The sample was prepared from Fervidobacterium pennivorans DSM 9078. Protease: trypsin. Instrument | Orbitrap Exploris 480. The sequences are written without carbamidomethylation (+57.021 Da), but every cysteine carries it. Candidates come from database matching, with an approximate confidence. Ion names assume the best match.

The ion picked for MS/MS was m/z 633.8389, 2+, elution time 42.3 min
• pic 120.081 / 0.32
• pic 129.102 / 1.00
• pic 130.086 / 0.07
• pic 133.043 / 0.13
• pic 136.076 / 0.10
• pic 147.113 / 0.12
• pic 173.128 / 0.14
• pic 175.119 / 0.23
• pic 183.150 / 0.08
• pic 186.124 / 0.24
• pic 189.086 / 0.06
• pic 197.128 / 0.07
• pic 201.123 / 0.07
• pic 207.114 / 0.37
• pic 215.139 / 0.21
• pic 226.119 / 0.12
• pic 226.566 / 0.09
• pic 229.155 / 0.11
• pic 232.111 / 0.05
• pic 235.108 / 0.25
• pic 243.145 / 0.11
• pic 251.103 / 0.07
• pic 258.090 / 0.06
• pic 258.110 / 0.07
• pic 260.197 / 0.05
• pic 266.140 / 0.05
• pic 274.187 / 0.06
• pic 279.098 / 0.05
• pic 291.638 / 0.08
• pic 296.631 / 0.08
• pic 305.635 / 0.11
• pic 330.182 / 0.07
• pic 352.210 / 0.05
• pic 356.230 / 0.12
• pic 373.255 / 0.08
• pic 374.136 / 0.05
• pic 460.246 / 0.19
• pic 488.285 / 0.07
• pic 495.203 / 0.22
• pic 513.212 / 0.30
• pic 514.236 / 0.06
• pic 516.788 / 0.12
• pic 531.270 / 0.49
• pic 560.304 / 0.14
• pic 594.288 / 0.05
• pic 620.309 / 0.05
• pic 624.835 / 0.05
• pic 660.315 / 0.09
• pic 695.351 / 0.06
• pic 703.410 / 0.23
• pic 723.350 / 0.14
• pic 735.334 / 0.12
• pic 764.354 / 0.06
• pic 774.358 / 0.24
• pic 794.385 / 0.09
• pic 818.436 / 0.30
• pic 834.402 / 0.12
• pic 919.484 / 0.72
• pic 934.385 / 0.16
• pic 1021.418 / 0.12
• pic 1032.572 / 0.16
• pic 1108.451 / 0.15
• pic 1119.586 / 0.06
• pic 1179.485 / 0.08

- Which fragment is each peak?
  y1 +R at 175.12 | y2 +V at 274.19 | y3 +V at 373.26 | y4 +D at 488.29 | y6 +SK at 703.41 | y6²⁺ at 352.21 | y7 +D at 818.44 | y8 +T at 919.48 | y8²⁺ at 460.25 | y9 +I at 1032.57 | y9²⁺ at 516.79 | y10²⁺ +S at 560.30 | b2 +FS at 235.11 | y3-NH3 at 356.23 | b3-H2O at 330.18 | a2 at 207.11 | prec-H2O²⁺ at 624.84 | imm F at 120.08

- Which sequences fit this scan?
  FSITDSKDVVR
Reliability: very high
Next best: none in contention

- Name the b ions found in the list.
  b2.